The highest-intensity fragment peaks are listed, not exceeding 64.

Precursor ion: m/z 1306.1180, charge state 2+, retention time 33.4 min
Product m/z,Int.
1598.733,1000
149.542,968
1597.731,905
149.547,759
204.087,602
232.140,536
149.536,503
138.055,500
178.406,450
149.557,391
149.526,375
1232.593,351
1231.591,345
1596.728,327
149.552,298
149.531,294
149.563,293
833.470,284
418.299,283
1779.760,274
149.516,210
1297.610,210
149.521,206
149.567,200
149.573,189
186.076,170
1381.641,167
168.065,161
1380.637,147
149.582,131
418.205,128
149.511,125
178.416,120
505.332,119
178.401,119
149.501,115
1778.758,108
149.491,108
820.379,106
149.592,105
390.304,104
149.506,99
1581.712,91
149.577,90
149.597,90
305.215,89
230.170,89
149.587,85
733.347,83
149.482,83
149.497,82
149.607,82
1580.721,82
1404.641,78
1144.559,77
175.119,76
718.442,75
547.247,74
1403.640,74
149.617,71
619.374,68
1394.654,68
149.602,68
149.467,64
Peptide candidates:
- (tmtpro)-LSGGVDSC(cam)QGDSGGPLSSVEADGR 0.99
Elemental formula: C98[13C]7H172N30[15N]2O43S; Monoisotopic mass: 2610.2152 Da; Mass error: +2.4 ppm; Bonds covered: 15 of 23; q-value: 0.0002; From protein: Suppressor of tumorigenicity 14 protein (ST14, Q9Y5Y6); Observed mass: 2610.221 Da; Cleavage: one end was not made by the enzyme
Marked peaks: 175.119 y1; 232.140 y2; 305.215 tag ion; 390.304 a1; 418.205 y4; 418.299 b1; 505.332 b2; 547.247 y5; 619.374 b4; 718.442 b5; 733.347 y7; 820.379 y8; 833.470 b6; 1144.559 y12; 1231.591 y13; 1232.593 y13 M+1; 1297.610 precursor-NH3^2; 1380.637 b11; 1381.641 b11 M+1; 1403.640 y15; 1404.641 y15 M+1; 1581.712 b14; 1778.758 y18

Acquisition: Origin (species): Homo sapiens. Conditions of this sample: strain: HCT116; material: cell lysate; extract: soluble fraction after 48-58 °C heat gradient; multiplexed treatments: water control, O-acetyl-ADP-ribose, ADP-ribose, nicotinamide, NAD, AMP (1 mM each). Digestion was done with trypsin. MS instrument: Orbitrap Fusion Lumos | fragmentation: HCD.